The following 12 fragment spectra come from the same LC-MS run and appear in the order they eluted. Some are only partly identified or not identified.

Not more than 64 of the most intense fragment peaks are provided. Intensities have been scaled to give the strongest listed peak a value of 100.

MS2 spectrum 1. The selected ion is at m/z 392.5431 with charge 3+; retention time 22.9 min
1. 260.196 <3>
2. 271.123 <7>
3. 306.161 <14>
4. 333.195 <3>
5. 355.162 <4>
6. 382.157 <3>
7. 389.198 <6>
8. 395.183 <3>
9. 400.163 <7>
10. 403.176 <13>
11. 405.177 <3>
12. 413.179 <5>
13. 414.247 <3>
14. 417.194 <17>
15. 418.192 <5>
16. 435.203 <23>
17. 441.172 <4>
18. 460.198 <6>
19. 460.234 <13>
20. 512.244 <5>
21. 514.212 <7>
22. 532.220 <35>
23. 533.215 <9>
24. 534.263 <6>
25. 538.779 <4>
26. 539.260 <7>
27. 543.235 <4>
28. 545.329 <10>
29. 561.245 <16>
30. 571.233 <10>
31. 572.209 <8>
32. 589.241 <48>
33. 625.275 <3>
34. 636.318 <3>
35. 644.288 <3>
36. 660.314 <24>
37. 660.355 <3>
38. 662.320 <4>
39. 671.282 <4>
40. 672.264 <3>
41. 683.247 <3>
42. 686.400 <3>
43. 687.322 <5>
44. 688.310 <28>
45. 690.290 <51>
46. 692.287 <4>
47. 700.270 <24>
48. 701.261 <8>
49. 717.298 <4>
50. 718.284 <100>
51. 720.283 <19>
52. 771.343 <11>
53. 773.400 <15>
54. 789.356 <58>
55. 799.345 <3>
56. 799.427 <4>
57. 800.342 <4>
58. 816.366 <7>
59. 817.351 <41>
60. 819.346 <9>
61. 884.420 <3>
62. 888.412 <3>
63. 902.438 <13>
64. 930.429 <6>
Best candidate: VEMRDGEVIK
ID confidence: 85%
Elemental formula: C49H86N14O17S
Explained intensity: 23%
Bond coverage: 6 of 9
Protein: Glial fibrillary acidic protein (GFAP, P14136)
Location: 413-422
Species: Homo sapiens
Marked peaks:
260.196 → y2
538.779 → y9++
545.329 → y5
660.314 → a6
660.355 → y6
671.282 → b6-NH3
688.310 → b6
789.356 → a7
799.345 → b7-H2O
799.427 → y7-NH3
817.351 → b7

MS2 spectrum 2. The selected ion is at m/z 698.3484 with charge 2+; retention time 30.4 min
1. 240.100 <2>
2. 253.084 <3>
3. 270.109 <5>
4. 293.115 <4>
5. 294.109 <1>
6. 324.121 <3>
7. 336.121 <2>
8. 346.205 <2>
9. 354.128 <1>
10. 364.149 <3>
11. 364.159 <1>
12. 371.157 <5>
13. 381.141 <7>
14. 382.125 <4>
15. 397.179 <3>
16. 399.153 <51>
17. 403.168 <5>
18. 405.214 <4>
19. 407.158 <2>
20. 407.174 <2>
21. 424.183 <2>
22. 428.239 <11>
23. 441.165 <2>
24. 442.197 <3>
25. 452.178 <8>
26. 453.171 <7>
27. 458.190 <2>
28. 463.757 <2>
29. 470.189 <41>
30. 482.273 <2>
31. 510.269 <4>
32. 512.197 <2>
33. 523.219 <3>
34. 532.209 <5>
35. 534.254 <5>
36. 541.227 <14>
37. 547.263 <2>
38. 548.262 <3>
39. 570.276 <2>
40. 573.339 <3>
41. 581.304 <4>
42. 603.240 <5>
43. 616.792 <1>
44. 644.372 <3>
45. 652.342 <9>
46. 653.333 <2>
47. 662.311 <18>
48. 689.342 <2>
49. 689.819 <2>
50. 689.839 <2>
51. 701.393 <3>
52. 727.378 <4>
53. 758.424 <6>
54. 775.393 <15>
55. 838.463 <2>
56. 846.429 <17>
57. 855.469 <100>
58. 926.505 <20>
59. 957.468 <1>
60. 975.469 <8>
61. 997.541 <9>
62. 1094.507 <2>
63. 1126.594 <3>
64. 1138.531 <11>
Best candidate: DEGPAAAGDGLGRPL
ID confidence: 30%
Marked peaks:
371.157 → a4
381.141 → b4-H2O
399.153 → b4
428.239 → y9++
442.197 → a5
452.178 → b5-H2O
463.757 → y10++
470.189 → b5
523.219 → b6-H2O
541.227 → b6
689.342 → parent-H2O++
689.839 → parent-NH3++
855.469 → y9
926.505 → y10
997.541 → y11

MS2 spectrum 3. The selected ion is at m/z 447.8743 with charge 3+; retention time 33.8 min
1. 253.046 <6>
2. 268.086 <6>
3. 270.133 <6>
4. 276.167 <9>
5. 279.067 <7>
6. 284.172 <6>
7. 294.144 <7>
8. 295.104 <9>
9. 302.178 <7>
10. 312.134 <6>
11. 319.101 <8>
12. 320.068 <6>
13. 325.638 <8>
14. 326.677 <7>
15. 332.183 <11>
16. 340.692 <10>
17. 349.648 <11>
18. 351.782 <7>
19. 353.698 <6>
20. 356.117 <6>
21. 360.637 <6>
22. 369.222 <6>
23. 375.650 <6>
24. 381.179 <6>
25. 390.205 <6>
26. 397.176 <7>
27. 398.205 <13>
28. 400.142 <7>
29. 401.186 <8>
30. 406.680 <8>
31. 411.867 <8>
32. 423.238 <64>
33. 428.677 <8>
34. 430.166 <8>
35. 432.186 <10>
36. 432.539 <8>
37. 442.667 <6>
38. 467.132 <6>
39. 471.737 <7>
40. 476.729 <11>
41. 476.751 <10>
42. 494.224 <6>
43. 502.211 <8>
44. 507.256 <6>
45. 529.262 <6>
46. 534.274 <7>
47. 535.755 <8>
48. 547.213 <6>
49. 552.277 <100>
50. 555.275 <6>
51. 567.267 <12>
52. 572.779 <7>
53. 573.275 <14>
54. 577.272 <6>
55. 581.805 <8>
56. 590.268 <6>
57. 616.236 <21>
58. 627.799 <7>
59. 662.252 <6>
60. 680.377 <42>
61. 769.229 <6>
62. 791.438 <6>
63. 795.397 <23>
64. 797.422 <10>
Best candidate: DT[Dehydrated]SNFDKEFTR
ID confidence: 35%
Other contenders: DTS[Dehydrated]NFDKEFTR (prob. 30%); D[Dehydrated]TSNFDKEFTR (prob. 25%)
Localization is not certain.
Protein: Protein kinase C beta type (PRKCB, P05771)
Location: 626-636
Species: Homo sapiens
Marked peaks for the first candidate:
276.167 → y2
332.183 → y5-NH3++
340.692 → y5++
398.205 → y6++
400.142 → b4
423.238 → y3
432.186 → internal T[Dehydrated]SNF
471.737 → y7++
534.274 → y4-H2O
547.213 → b5
552.277 → y4
662.252 → b6
680.377 → y5
795.397 → y6

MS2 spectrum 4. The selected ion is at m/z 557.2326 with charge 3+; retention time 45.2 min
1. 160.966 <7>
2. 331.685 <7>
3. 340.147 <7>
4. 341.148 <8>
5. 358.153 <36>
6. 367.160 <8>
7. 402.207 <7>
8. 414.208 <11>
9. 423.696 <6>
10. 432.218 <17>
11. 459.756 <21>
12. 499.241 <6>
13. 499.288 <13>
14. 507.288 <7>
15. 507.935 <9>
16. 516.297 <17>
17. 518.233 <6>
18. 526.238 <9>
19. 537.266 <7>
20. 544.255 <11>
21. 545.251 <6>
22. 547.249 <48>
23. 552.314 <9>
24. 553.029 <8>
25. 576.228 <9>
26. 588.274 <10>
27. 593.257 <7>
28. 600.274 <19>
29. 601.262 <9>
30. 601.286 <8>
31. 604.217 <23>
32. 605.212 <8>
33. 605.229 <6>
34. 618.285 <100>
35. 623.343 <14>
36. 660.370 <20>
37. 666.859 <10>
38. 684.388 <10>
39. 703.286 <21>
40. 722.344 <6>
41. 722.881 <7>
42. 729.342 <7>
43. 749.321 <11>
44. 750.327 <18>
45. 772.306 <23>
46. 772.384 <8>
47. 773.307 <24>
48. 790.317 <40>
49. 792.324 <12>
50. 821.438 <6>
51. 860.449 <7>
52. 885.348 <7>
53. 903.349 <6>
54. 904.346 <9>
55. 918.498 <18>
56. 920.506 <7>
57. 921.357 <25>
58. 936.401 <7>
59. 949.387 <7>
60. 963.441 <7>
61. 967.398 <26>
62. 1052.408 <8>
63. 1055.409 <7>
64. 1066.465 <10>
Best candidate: DMGYHVSMMADST[Dehydrated]SR
ID confidence: 35%
Other contenders: DMGYHVSMMADSTS[Dehydrated]R (prob. 25%); DMGYHVSMMADS[Dehydrated]TSR (prob. 25%)
Localization is not certain.
Protein: V-type proton ATPase catalytic subunit A (ATP6V1A, P38606)
Location: 339-353
Species: Homo sapiens
Marked peaks for the first candidate:
358.153 → internal GYH
414.208 → y4-H2O
432.218 → y4
547.249 → y5
593.257 → y11-H2O++
600.274 → y6-H2O
601.262 → y6-NH3
604.217 → b5
618.285 → y6
703.286 → b6
749.321 → y7
772.306 → b7-H2O
790.317 → b7
903.349 → b8-H2O
921.357 → b8
949.387 → y9-H2O
967.398 → y9
1052.408 → b9
1066.465 → y10

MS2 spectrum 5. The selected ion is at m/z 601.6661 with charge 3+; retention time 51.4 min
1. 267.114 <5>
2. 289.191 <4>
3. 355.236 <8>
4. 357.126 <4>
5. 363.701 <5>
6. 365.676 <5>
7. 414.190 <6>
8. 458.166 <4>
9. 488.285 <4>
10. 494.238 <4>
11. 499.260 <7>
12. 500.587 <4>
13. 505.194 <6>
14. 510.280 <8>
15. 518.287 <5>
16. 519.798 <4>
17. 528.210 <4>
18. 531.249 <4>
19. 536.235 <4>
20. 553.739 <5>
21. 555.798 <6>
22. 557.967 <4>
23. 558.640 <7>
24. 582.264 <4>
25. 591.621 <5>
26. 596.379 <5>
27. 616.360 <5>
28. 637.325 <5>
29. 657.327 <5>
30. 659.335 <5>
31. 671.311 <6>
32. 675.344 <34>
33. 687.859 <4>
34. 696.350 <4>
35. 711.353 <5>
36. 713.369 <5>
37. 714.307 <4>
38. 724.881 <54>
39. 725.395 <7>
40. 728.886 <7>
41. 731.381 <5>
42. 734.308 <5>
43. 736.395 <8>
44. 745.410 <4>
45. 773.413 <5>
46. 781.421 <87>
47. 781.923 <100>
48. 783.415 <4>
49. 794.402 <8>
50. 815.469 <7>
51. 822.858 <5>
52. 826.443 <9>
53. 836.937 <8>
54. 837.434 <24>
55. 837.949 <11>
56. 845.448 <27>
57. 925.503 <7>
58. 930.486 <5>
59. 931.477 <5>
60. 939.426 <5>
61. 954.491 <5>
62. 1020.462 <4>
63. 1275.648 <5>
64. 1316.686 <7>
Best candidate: IQIVINRDDVQGYAAK
ID confidence: 90%
Elemental formula: C79H131N23O25
Explained intensity: 54%
Bond coverage: 7 of 15
Protein: AP-2 complex subunit alpha-2 (AP2A2, O94973)
Location: 465-480
Species: Homo sapiens
Marked peaks:
289.191 → y3
355.236 → b3
499.260 → internal INRD
637.325 → y6
675.344 → y12++
724.881 → y13++
736.395 → y7
781.421 → y14++
781.923 → y14++ iso1
836.937 → y15-NH3++
845.448 → y15++

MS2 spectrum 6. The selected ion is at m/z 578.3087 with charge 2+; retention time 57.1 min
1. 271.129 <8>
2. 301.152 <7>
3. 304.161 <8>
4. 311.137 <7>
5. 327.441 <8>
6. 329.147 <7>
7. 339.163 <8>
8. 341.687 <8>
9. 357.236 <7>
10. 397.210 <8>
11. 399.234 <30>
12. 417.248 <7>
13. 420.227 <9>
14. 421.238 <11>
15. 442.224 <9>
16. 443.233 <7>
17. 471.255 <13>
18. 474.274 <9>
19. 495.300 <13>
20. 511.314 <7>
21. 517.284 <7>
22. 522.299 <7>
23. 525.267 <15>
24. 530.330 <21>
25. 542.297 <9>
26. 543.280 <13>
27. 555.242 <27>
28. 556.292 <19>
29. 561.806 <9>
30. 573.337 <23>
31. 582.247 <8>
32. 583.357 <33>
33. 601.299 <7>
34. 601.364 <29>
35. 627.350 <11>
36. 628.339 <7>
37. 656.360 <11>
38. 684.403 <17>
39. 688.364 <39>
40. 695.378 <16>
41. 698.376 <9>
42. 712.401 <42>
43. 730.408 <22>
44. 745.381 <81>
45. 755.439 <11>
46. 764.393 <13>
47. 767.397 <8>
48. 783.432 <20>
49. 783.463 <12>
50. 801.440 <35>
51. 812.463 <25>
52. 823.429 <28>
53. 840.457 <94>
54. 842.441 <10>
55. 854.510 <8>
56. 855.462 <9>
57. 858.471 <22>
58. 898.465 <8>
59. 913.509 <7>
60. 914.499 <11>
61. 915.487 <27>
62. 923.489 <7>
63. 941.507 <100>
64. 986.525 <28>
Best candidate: unknown

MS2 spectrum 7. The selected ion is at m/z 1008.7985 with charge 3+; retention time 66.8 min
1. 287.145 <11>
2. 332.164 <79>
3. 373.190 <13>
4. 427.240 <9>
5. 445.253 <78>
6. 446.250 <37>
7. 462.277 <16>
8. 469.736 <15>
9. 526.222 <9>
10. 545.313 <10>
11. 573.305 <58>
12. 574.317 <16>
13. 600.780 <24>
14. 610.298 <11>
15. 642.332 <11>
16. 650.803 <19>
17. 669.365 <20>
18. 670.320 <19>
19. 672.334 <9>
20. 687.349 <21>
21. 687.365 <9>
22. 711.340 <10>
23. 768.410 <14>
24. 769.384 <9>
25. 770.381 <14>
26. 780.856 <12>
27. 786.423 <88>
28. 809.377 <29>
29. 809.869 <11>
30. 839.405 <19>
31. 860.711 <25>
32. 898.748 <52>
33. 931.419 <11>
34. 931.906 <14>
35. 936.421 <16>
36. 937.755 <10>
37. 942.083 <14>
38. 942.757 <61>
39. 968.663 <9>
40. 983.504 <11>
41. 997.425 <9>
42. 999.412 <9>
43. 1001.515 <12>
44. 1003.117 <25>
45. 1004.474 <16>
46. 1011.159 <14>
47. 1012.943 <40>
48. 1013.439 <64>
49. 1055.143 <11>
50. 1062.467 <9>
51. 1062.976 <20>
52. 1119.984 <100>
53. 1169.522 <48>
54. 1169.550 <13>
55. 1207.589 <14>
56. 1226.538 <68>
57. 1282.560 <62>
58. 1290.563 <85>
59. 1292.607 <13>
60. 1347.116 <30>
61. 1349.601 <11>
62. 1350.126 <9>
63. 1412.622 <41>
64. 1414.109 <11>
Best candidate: SIMIQNVDVYDEGPYTC[Propionamide]SVQTDNHPK
ID confidence: 99%
Elemental formula: C129H198N34O46S2
Explained intensity: 68%
Bond coverage: 16 of 25
Protein: Opioid-binding protein/cell adhesion molecule (OPCML, Q14982)
Location: 99-124
Species: Homo sapiens
Marked peaks:
332.164 → b3
373.190 → internal MIQ
427.240 → b4-H2O
445.253 → b4
469.736 → y8++
545.313 → a5
573.305 → b5
610.298 → y5
650.803 → y11++
670.320 → b6-NH3
687.349 → b6
711.340 → y6
768.410 → b7-H2O
769.384 → b7-NH3
780.856 → y13++
786.423 → b7
809.377 → y14++
839.405 → y7
931.419 → y16++
983.504 → b9-NH3
1003.117 → parent-NH3+++
1012.943 → y17++
1013.439 → y17++ iso1
1062.467 → y18++
1062.976 → y18++ iso1
1119.984 → y19++
1169.522 → y20++
1226.538 → y21++
1282.560 → y11-H2O
1290.563 → y22++
1347.116 → y23++
1412.622 → y24++

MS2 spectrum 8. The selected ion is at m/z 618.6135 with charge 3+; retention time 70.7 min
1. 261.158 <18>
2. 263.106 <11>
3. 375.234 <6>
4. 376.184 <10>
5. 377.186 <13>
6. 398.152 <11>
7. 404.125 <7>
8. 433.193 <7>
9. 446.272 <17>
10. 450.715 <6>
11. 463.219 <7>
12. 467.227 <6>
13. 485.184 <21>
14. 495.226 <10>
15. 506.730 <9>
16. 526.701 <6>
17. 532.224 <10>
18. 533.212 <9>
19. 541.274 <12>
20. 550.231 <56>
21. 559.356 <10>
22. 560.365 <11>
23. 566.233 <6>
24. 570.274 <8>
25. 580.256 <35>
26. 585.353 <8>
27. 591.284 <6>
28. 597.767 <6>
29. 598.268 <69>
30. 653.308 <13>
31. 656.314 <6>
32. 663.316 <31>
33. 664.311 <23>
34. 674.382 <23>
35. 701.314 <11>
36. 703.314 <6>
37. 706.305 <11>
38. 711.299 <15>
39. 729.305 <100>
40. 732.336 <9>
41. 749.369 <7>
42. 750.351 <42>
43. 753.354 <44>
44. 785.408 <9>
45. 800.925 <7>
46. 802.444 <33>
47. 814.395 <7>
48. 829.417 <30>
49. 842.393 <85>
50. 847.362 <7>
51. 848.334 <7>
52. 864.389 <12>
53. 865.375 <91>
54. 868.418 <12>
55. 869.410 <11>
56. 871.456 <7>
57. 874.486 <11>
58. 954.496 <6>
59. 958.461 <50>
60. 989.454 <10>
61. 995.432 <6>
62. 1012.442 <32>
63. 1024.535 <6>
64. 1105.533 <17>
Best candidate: MHESLMLFDSIC[Propionamide]N[Deamidated]NK
ID confidence: 90%
Other contenders: MHESLMLFDSIC[Propionamide]NN[Deamidated]K (prob. 10%)
Localization is not certain.
Elemental formula: C78H124N20O26S3
Explained intensity: 61%
Bond coverage: 11 of 14
Protein: Guanine nucleotide-binding protein G(o) subunit alpha (GNAO1, P09471)
Location: 244-258
Species: Homo sapiens
Marked peaks for the first candidate:
261.158 → y2
263.106 → internal FD
376.184 → y3
398.152 → b3
404.125 → internal C[Propionamide]N[Deamidated]N
433.193 → y7++
463.219 → internal LFDS
467.227 → internal HESL
485.184 → b4
506.730 → y8++
532.224 → y4-H2O
533.212 → y4-NH3
550.231 → y4
570.274 → a5
580.256 → b5-H2O
598.268 → b5
663.316 → y5
701.314 → a6
711.299 → b6-H2O
729.305 → b6
732.336 → y6-H2O
750.351 → y6
814.395 → a7
842.393 → b7
847.362 → y7-H2O
865.375 → y7
989.454 → b8
995.432 → y8-NH3
1012.442 → y8

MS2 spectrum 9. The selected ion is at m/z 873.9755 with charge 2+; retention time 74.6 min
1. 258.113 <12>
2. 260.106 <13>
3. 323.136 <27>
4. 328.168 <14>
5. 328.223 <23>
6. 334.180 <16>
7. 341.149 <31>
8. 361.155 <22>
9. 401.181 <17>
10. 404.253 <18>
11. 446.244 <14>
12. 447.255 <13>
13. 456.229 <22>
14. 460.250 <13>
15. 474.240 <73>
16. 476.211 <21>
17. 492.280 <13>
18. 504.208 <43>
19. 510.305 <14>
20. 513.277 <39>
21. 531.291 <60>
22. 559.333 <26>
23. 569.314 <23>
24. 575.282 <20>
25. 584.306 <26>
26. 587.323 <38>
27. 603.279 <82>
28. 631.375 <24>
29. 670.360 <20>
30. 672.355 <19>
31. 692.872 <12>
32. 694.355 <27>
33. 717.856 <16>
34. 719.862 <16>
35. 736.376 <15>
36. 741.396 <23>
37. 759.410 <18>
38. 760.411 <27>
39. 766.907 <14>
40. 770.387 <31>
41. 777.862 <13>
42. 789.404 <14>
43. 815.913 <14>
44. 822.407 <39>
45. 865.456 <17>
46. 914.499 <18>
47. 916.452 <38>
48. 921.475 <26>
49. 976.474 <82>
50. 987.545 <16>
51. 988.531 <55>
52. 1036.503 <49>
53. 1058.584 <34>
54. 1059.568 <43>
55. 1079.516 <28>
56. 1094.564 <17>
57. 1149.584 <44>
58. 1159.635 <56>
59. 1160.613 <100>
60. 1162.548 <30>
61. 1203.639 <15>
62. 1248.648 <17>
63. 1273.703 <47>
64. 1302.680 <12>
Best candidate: LTMQITALN[Deamidated]ENLGTVK
ID confidence: 95%
Elemental formula: C75H131N19O26S
Explained intensity: 34%
Bond coverage: 8 of 15
Protein: Early endosome antigen 1 (EEA1, Q15075)
Location: 1239-1254
Species: Homo sapiens
Marked peaks:
328.168 → b3-H2O
361.155 → internal TMQ
404.253 → y4
446.244 → a4
456.229 → b4-H2O
474.240 → b4
569.314 → b5-H2O
587.323 → b5
631.375 → y6
670.360 → b6-H2O
692.872 → y13-NH3++
741.396 → b7-H2O
759.410 → b7
760.411 → y7
766.907 → y14++
865.456 → parent-NH3++
988.531 → y9
1059.568 → y10
1160.613 → y11
1273.703 → y12

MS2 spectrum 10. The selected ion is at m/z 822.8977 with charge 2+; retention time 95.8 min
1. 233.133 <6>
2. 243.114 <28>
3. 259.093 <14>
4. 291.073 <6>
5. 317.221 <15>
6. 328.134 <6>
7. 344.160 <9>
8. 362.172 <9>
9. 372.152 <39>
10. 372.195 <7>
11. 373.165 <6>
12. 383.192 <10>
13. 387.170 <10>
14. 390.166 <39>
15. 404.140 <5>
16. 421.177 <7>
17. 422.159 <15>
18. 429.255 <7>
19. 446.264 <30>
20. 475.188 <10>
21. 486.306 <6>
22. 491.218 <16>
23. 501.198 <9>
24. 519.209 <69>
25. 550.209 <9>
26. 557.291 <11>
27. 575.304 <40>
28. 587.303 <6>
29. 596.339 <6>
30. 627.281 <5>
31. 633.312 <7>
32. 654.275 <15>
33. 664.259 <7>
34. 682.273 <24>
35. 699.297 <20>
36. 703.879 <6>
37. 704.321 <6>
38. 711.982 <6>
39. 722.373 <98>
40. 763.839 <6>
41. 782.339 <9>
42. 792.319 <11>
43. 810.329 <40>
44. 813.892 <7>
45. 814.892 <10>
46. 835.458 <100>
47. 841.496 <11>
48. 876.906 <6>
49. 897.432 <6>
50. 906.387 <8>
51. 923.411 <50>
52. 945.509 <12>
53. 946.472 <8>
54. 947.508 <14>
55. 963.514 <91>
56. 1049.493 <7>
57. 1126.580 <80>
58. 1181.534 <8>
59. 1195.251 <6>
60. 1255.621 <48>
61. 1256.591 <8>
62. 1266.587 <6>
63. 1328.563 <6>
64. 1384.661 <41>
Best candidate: [Delta:H(2)C(2)]-FTDEYQLFEELGK
ID confidence: 75%
Marked peaks:
259.093 → internal EE
317.221 → y3
362.172 → a3
372.152 → b3-H2O
390.166 → b3
446.264 → y4
491.218 → a4
501.198 → b4-H2O
519.209 → b4
557.291 → y5-H2O
575.304 → y5
654.275 → a5
664.259 → b5-H2O
682.273 → b5
722.373 → y6
782.339 → a6
792.319 → b6-H2O
810.329 → b6
813.892 → parent-H2O++
835.458 → y7
906.387 → b7-NH3
923.411 → b7
945.509 → y8-H2O
963.514 → y8
1126.580 → y9
1255.621 → y10
1328.563 → b10

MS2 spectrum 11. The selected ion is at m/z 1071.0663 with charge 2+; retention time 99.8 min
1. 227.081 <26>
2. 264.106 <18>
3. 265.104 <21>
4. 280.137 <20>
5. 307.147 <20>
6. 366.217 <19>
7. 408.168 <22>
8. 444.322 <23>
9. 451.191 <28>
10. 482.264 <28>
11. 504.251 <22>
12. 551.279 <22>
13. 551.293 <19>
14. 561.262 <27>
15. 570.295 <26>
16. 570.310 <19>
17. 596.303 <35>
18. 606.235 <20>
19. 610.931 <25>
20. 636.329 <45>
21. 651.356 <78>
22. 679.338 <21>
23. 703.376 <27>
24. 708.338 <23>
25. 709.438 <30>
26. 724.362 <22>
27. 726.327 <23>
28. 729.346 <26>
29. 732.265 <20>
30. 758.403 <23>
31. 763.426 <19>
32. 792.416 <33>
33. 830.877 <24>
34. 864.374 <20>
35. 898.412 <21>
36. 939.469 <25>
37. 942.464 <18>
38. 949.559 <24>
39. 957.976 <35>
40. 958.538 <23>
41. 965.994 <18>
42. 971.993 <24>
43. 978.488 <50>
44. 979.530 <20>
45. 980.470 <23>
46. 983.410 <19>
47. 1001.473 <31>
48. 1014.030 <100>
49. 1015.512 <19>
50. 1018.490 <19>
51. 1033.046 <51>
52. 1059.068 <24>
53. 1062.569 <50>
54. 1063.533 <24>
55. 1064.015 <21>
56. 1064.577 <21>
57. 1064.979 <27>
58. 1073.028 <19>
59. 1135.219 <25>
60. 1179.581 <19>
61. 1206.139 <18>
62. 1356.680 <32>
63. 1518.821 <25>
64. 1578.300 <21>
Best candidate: IPPGAEASN[Deamidated]ILVGELEFLDR
ID confidence: 35%
Other contenders: IPPGAEASNILVGELEFLDR isolated at M+1 (prob. 10%)
Deamidation and a 13C precursor both add about 1 Da.
Marked peaks for the first candidate:
636.329 → b7
679.338 → y5
792.416 → y6
965.994 → y18++
978.488 → y8
1064.577 → b11

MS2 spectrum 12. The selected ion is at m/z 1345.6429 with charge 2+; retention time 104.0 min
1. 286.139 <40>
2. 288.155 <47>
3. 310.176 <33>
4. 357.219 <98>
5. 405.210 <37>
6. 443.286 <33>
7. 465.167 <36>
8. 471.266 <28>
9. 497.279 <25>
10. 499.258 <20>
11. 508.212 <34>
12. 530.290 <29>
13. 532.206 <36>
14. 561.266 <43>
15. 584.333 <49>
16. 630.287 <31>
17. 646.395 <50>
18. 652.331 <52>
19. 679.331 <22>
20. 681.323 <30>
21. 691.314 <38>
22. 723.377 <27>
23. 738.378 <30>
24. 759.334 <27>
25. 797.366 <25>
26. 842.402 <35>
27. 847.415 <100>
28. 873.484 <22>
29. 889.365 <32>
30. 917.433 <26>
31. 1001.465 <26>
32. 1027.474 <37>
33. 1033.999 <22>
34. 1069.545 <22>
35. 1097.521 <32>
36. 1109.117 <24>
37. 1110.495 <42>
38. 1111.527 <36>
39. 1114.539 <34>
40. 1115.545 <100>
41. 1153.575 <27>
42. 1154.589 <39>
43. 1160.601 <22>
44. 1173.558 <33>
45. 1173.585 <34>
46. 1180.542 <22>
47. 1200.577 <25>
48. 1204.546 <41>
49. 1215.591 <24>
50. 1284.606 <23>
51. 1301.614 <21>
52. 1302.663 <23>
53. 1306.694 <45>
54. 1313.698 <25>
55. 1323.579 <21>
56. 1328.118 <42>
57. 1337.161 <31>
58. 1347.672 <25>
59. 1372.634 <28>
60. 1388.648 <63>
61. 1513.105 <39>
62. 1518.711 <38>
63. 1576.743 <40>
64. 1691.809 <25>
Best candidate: QGLEAMEEILTSSEPLDPAEVGDLF
ID confidence: 90%
Elemental formula: C117H184N26O44S
Explained intensity: 27%
Bond coverage: 11 of 24
Protein: Secernin-1 (SCRN1, Q12765)
Location: 378-402
Species: Homo sapiens
Marked peaks:
286.139 → internal EVG
499.258 → b5
630.287 → b6
679.331 → y6
759.334 → b7
847.415 → y8
1001.465 → b9
1097.521 → b10-NH3
1114.539 → b10
1154.589 → y11-H2O
1215.591 → b11
1284.606 → b12-H2O
1301.614 → y12
1372.634 → b13-NH3
1388.648 → y13
1518.711 → b14
1576.743 → y15

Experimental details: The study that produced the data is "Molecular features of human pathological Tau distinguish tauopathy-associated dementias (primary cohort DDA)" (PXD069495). Material from Homo sapiens was analysed. The enzyme used for digestion was trypsin. Run on timsTOF Pro.